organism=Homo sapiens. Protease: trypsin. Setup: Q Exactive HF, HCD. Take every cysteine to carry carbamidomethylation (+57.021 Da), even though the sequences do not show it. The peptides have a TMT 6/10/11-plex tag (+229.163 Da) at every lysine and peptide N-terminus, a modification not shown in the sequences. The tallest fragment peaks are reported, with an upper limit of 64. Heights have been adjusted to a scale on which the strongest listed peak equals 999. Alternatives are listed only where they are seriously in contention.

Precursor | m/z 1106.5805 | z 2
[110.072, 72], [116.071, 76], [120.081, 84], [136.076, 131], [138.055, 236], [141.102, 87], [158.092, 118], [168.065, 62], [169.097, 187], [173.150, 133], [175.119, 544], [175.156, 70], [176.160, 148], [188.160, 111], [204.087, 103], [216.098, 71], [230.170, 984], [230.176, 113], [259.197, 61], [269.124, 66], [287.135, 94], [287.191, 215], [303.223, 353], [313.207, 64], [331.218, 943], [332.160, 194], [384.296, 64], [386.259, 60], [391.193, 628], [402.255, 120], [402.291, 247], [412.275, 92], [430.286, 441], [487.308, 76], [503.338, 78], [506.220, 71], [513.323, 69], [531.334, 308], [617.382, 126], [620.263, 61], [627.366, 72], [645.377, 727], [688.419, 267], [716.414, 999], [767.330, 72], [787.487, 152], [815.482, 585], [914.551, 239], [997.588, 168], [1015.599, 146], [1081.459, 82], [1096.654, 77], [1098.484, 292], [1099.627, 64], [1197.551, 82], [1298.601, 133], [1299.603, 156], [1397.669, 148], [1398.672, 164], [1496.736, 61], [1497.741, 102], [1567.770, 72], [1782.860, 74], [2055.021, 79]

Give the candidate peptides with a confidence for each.
1) TVTNAVVTVPAYFNDSQ[Deamidated]R, high, 99%

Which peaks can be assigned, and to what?
  175.12 y1
  391.19 y3
  506.22 y4
  620.26 y5
  767.33 y6
  1098.48 y9
  1197.55 y10
  1298.60 y11
  1397.67 y12
  1496.74 y13
  1567.77 y14
  1782.86 y16
  331.22 b1
  430.29 b2
  531.33 b3
  645.38 b4
  716.41 b5
  815.48 b6
  914.55 b7
  1015.60 b8
  158.09 y1-NH3
  287.14 y2-NH3
  1081.46 y9-NH3
  412.28 b2-H2O
  513.32 b3-H2O
  627.37 b4-H2O
  997.59 b8-H2O
  1096.65 b9-H2O
  303.22 a1
  402.29 a2
  503.34 a3
  617.38 a4
  688.42 a5
  787.49 a6
  141.10 PA-CO internal
  169.10 PA internal
  216.10 TN internal
  332.16 PAY internal
  120.08 immonium F
  136.08 immonium Y
  230.17 cleaved tag
  1299.60 y11+i
  1398.67 y12+i
  1497.74 y13+i